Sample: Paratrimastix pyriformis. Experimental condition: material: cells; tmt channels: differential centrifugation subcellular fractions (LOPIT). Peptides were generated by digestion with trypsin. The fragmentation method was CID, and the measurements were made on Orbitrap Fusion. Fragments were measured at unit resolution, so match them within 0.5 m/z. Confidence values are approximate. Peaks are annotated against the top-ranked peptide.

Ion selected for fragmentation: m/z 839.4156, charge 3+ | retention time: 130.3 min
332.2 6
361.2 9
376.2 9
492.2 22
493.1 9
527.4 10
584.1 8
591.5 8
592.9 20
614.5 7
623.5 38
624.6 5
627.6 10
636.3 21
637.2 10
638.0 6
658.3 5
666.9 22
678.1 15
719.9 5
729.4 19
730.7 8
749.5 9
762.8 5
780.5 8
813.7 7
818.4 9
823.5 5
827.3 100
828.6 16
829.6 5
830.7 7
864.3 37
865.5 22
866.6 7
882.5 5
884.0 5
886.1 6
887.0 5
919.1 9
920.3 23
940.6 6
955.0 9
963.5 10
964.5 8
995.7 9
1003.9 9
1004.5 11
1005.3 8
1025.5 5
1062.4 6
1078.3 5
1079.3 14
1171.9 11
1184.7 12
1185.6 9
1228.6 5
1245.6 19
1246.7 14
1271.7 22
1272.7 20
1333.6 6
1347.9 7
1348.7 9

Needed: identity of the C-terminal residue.
Arginine, written R.

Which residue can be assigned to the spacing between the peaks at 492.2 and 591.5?
The step is 99.3; valine (V) has residue mass 99.1 and matches it.

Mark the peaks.
y2 361.2
y3 492.2
y3 M+1 493.1
b3 527.4
y4 591.5
b9^2 592.9
b4 614.5
y11^2 623.5
b10-H2O^2 627.6
b10^2 636.3
y12^2 666.9
b5 729.4
y6 749.5
b14^2 827.3
y7 864.3
y7 M+1 865.5
b16^2 920.3
b7 940.6
y8 963.5
y8 M+1 964.5
y18^2 995.7
b20^2 1171.9
b9 1184.7
b9 M+1 1185.6
y11-NH3 1228.6
y11 1245.6
y11 M+1 1246.7
b10 1271.7
b10 M+1 1272.7

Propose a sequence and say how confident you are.
[TMT6plex]-ALLSDPNDESPANVDASVMWR
Assignment confidence: 0.99

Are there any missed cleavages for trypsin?
No missed cleavages.

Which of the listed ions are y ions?
y2, y3, y4, y6, y7, y8, y11, y12 and y18.